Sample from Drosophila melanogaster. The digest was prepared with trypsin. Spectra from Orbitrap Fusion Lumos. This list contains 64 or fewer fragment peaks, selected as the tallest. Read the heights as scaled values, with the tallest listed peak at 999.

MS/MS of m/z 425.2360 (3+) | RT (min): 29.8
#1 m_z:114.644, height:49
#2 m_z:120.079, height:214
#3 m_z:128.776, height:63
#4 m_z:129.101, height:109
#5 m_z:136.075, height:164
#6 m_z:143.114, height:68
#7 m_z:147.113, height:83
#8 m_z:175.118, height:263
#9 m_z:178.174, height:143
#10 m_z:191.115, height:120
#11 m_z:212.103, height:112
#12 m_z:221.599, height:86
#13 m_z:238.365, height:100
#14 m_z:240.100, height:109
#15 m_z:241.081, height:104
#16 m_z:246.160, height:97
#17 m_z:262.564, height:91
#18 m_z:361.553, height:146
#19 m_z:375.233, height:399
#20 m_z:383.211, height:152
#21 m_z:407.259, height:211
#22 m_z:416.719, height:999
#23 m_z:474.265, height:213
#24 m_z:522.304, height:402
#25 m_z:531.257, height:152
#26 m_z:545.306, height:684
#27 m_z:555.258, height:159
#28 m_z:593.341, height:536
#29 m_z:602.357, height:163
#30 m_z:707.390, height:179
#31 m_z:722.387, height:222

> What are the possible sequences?
KIC(cam)EVVAEVAR
P(correct): 99%

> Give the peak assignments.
{"175.118": "y1", "474.265": "y4", "545.306": "y5", "531.257": "b4"}

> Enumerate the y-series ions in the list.
y1, y4 and y5.